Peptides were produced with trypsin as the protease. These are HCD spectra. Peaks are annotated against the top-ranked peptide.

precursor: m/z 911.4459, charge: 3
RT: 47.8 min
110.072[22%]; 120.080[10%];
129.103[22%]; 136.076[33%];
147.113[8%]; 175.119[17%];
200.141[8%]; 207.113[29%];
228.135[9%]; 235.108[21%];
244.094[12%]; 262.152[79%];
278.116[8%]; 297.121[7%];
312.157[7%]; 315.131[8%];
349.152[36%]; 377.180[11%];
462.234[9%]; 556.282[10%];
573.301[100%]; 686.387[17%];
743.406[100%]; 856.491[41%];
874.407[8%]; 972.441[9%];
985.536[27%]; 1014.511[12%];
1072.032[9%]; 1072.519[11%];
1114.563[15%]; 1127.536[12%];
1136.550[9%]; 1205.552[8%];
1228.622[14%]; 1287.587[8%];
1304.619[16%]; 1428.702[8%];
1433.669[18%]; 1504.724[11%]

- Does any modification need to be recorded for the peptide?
  No, there is none to report.

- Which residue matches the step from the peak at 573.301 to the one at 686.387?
  Spacing 113.086 -> leucine or isoleucine (L/I), residue mass 113.084.

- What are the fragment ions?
  y1 +R 175.119 | y2 +S 262.152 | y3 +D 377.180 | y5 +PV 573.301 | y6 +L 686.387 | y7 +G 743.406 | y8 +L 856.491 | y9 +E 985.536 | y11 +NE 1228.622 | y13 +EA 1428.702 | y19++ 1014.511 | y20++ +D 1072.032 | b2 +AY 235.108 | b3 +N 349.152 | b4 +L 462.234 | b11 1205.552 | b12 +V 1304.619 | b13 +E 1433.669 | b16++ +ANE 874.407 | y21-NH3++ 1127.536 | a2 207.113 | internal-NL-CO 200.141 | internal-NL 228.135 | internal-QD 244.094 | internal-YN 278.116 | internal-PVD 312.157 | internal-QDA 315.131 | imm. Y 136.076

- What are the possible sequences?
  AYNLQDAGRDTVEANEELGLPVDSR
Confidence in the match: 99%

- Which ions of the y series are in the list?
  y1, y2, y3, y5, y6, y7, y8, y9, y11, y13, y19 and y20.

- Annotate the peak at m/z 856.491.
  The peak at m/z 856.491 is the ion y8, which here means the last 8 residues (LGLPVDSR), charge 1+.

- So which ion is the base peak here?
  Peak at m/z 743.406, assigned y7: the last 7 residues (GLPVDSR), charge 1+.